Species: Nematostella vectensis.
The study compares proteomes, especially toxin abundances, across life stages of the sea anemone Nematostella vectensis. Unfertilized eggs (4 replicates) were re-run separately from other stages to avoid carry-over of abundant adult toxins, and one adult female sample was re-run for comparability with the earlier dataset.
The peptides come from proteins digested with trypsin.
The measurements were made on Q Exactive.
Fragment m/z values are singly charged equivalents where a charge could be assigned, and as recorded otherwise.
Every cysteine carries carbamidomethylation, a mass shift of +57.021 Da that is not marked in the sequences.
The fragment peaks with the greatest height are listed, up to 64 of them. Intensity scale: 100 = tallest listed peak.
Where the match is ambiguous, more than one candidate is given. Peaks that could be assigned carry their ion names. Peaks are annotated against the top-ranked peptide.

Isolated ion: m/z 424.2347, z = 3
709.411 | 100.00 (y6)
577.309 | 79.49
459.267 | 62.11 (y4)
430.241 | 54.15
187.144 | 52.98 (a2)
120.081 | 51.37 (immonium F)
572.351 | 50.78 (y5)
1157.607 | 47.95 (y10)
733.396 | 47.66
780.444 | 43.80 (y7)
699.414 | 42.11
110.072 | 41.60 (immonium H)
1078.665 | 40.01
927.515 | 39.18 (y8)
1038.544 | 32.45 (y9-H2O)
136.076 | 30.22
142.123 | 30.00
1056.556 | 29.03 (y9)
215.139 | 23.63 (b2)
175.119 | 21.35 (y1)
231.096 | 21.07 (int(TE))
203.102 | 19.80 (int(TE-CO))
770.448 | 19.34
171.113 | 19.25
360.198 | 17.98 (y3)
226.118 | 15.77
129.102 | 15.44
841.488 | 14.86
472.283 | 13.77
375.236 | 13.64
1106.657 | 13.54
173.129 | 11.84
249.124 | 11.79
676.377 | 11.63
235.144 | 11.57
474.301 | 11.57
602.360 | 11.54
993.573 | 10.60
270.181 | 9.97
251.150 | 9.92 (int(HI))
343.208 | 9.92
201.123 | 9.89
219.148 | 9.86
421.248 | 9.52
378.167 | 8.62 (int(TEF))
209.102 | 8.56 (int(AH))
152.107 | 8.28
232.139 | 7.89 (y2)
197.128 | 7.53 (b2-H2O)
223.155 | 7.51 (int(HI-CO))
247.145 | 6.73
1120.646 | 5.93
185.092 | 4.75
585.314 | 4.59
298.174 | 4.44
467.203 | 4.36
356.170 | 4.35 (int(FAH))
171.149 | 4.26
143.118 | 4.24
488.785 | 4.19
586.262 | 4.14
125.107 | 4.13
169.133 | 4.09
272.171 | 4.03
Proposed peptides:
1. LTEFAHIVQGR (0.99)
Formula: C57H91N17O16
Error: -0.5 ppm
Share of listed intensity explained: 52%
Protein: Syntaxin binding protein 1 (NEMVEDRAFT_v1g98056, A7RYS1)
Location: 166-176
Organism: Nematostella vectensis
Measured neutral mass: 1269.682 Da
Order not shown by the fragments: none